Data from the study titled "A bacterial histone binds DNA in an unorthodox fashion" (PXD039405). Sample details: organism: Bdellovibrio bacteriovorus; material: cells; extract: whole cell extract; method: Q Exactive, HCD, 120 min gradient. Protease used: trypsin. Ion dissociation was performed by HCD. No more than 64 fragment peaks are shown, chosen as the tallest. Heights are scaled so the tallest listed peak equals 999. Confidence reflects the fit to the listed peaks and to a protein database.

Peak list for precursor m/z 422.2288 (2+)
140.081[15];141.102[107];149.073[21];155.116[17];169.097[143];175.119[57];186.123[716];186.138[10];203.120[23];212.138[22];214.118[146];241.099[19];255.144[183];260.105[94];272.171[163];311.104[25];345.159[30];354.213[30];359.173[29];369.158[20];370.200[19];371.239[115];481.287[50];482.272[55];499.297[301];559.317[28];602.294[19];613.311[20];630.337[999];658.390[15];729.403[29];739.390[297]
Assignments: 175.12 y1, 272.17 y2, 371.24 y3, 499.30 y4, 630.34 y5, 729.40 y6, 214.12 b2, 345.16 b3, 255.14 y2-NH3, 354.21 y3-NH3, 481.29 y4-H2O, 482.27 y4-NH3, 613.31 y5-NH3, 186.12 a2, 260.11 MQ internal, 359.17 VMQ internal
Candidate: NVMQVPR
Conf.: confident, 99%
PTMs: none
Formula: C35H62N12O10S
Calculated mass: 842.4433 Da
Precursor mass error: -0.2 ppm
Share of listed intensity explained: 79%
Cleavages seen: 6 of 6
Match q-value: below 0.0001
Protein match: Large ribosomal subunit protein uL5 (rplE, Q6MJ25)
Protein's organism: Bdellovibrio bacteriovorus
Observed mass: 842.443 Da
Order not fixed by the main ion series: none